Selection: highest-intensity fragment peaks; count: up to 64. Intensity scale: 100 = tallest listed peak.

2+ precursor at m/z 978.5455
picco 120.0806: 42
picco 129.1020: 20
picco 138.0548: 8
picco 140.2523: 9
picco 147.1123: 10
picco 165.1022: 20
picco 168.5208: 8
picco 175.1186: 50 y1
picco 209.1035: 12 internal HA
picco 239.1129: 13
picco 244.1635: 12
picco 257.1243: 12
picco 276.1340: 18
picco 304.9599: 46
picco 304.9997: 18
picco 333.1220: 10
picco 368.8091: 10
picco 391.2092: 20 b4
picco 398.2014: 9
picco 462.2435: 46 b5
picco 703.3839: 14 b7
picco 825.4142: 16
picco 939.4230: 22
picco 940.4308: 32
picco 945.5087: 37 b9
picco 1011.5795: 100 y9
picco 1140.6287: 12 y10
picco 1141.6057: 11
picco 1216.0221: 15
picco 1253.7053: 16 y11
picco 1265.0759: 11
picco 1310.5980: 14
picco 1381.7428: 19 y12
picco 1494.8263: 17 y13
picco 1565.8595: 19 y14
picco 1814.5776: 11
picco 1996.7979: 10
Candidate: PGVHALQLEPPTVVETLR
Confidence in the match: fairly confident, 90%
Next best: -
Elemental formula: C88H146N24O26; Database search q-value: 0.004; Protein match: 1-phosphatidylinositol 4,5-bisphosphate phosphodiesterase beta-3 (Plcb3, P51432); Neutral mass: 1955.076 Da

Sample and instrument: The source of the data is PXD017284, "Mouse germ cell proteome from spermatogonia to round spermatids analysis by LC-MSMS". Sample from Mus musculus. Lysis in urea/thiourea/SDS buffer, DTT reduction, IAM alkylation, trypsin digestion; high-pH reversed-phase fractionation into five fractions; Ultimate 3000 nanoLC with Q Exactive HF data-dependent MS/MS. The enzyme used for digestion was trypsin. These are HCD spectra acquired on Q Exactive HF.